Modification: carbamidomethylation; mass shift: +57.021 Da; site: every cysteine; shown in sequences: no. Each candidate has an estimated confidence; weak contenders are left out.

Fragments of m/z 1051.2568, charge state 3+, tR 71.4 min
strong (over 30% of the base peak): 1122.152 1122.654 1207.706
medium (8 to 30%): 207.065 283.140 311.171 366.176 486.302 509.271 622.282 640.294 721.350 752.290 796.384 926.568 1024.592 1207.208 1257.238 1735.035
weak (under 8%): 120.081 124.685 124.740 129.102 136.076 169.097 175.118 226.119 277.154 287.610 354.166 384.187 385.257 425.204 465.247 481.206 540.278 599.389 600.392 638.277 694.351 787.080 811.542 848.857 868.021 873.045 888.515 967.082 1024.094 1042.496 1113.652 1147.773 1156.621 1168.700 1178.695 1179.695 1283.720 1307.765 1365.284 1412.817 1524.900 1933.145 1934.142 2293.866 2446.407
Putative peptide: [Acetyl]-VDPANTVGLPVNPTPLLKDELDIVIPTIR - low, 50%; or [Acetyl]-VDPANTVGIPVNPTPLLKDELDIVIPTIR - low, 50%
I/L variants: identical fragment masses.
Measured neutral mass: 3150.749 Da
Explained peaks for the leading candidate: 169.097: int. PA, 175.118: y1, 283.140: int. PAN, 311.171: int. PVN, 354.166: b3, 384.187: int. PANT, 425.204: b4, 486.302: y4, 509.271: int. PVNPT, 540.278: int. PANTVG, 599.389: y5, 622.282: b6-H2O, 640.294: b6, 721.350: b7-H2O, 796.384: b8, 811.542: y7, 868.021: y15++, 926.568: y8, 1024.094: y18++, 1024.592: y18++ isotope, 1122.152: y20++, 1122.654: y20++ isotope, 1168.700: y10, 1178.695: y21++, 1207.208: y22++, 1207.706: y22++ isotope, 1283.720: y11, 1524.900: y13, 1735.035: y15, 1933.145: y17, 1934.142: y17 isotope

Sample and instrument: Recorded for this sample: organism: Brassica napus; material: rapeseed protein isolate; extract: alkaline extraction, acid precipitation, soluble at pH 7.2, ultrafiltration 3 kDa. The peptides come from proteins digested with trypsin. Acquisition details: instrument Orbitrap Exploris 480, fragmentation HCD.